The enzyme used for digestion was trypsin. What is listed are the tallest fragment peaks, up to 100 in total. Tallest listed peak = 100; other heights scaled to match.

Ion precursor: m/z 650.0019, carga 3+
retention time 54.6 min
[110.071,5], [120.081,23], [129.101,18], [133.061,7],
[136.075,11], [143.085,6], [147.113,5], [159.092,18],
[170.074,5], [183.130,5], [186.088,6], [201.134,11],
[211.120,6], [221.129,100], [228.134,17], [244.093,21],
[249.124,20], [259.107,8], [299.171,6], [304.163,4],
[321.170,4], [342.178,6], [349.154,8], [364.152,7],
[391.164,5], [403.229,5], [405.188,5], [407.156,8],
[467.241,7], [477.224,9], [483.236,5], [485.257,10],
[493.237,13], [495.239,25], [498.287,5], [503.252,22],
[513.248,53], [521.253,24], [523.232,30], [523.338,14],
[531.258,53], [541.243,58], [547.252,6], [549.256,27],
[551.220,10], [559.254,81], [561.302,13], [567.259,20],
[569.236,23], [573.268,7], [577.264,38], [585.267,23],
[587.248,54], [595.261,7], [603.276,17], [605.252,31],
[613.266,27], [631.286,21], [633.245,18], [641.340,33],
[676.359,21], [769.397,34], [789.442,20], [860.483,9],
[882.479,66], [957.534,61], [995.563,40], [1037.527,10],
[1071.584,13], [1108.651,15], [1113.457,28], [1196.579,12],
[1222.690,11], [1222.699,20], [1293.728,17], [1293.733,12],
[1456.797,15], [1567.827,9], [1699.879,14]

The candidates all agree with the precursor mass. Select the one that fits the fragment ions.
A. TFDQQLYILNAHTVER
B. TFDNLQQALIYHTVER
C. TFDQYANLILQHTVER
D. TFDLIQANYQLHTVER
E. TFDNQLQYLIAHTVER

Answer: C, TFDQYANLILQHTVER.

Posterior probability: 99%
Identified fragments:
221.129 a_2
882.479 y_7
995.563 y_8
769.397 y_6
641.340 y_5
120.081 Imm-F
249.124 b_2
1293.728 y_11
1108.651 y_9
1456.797 y_12
1699.879 y_14
1222.690 y_10
136.075 Imm-Y
1567.827 y_13-17
407.156 int. DQY
349.154 int. YAN
364.152 b_3
299.171 int. ANL
110.071 Imm-H
498.287 y_8(2+)
391.164 int. FDQ
403.229 y_3
304.163 y_2
321.170 y_5(2+)